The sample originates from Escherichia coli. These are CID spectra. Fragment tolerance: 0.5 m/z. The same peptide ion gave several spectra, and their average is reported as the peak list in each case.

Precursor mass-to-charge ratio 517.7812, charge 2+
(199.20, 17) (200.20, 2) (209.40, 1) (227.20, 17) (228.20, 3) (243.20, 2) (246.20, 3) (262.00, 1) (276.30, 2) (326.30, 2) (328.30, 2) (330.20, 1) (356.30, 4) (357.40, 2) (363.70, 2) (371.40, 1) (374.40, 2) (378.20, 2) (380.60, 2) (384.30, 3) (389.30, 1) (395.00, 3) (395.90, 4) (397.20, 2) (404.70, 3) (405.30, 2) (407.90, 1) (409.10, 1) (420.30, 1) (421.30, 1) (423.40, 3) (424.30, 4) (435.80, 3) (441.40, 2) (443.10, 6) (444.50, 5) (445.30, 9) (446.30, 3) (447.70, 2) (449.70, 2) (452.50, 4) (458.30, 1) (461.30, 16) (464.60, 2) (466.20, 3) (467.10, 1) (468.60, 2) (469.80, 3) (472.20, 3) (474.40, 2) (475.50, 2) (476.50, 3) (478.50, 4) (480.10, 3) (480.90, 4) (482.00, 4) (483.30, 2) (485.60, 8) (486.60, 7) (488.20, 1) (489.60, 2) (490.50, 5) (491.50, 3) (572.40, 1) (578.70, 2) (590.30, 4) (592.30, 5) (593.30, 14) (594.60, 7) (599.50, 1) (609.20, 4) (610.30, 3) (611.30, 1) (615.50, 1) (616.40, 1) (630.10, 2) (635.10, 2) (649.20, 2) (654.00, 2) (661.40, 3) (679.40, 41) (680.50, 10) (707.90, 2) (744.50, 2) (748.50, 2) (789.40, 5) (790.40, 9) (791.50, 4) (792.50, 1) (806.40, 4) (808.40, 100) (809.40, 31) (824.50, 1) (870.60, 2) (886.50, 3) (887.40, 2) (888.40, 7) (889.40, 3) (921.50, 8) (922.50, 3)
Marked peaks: 246.20 y2, 374.40 y3, 445.30 y4, 592.30 y5, 679.40 y6, 808.40 y7, 921.50 y8, 461.30 y8^2, 227.20 b2, 590.30 b5, 789.40 b7, 888.40 b8, 790.40 y7-18, 199.20 a2, 446.30 y4 13C, 680.50 y6 13C, 791.50 y7-18 13C, 809.40 y7 13C, 889.40 b8 13C, 922.50 y8 13C
Best match: ILESM[+15.9949]AQVK - confident, 99%
Modified residues: oxidation on M5
Elemental formula: C44H79N11O15S
From protein: Small ribosomal subunit biogenesis GTPase RsgA (rsgA, P39286)
Location: 332-340
Organism: Escherichia coli